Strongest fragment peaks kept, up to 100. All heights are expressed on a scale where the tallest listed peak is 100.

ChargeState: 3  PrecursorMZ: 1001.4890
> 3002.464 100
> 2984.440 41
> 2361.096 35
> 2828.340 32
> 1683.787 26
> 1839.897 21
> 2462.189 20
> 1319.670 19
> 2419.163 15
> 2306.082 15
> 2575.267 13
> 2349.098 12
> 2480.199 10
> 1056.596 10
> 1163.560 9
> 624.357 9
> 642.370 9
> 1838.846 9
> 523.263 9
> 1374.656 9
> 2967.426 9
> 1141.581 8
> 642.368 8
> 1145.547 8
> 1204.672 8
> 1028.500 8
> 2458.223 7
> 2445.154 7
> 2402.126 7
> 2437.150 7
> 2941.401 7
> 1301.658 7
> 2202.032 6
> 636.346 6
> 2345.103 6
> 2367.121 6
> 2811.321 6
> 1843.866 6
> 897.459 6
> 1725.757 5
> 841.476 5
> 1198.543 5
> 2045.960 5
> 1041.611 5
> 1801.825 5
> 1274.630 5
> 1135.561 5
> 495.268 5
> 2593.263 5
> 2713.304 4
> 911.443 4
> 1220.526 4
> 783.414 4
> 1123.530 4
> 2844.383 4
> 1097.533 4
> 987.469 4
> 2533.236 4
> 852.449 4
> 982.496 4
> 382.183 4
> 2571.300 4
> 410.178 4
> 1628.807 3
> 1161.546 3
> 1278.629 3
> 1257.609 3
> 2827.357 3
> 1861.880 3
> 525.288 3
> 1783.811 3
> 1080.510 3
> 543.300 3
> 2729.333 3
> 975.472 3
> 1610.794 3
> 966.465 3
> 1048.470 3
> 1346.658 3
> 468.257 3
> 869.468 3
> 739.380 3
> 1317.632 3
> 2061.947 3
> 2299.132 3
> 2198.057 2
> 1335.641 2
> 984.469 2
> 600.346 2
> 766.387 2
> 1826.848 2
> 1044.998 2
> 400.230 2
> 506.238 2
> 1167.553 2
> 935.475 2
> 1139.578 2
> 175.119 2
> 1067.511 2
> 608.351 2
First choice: not identified
Precursor neutral mass: 3001.445 Da

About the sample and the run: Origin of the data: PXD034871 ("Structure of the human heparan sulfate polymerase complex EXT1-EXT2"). The biological source of the sample is Homo sapiens. The sample: strain: FreeStyle 293-F; material: purified recombinant protein complex (EXT1-EXT2); genotype: co-expression of N-terminally truncated EXT1 and EXT2 (His-tagged, secreted); extract: in-gel trypsin digest. The sample was digested using trypsin. Recorded on Q Exactive.